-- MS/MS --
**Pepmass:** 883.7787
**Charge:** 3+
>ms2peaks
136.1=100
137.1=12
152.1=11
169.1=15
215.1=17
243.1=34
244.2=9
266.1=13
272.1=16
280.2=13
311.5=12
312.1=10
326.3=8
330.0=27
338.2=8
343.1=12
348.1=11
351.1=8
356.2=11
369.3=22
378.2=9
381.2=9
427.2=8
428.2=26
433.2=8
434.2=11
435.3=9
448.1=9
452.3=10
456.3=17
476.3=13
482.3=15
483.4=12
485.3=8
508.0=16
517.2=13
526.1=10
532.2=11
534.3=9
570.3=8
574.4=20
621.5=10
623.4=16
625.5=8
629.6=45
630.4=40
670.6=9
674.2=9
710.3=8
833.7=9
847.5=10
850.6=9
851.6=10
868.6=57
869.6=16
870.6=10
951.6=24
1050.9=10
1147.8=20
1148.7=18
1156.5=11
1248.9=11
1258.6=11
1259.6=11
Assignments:
272.1 → y2
343.1 → y3
456.3 → y4
868.6 → y8
623.4 → y11++
674.2 → y12++
243.1 → b2
356.2 → b3
326.3 → y3-NH3
951.6 → y9-H3PO4
476.3 → y9-H3PO4++
710.3 → y14-H3PO4++
338.2 → b3-H2O
215.1 → a2
1147.8 → y21++ or y11-H3PO4
Ranking:
* ELILSSEPS(+79.97)PAVTPVT(+79.97)PTTLIAPR (55%)
* ELILSSEPSPAVT(+79.97)PVT(+79.97)PTTLIAPR (35%)
Same sequence; the site is what is uncertain.
Species: Mus musculus

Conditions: organism=Mus musculus. The data come from Orbitrap Fusion Lumos. Fragment masses are of low resolution, good to about 0.5 m/z.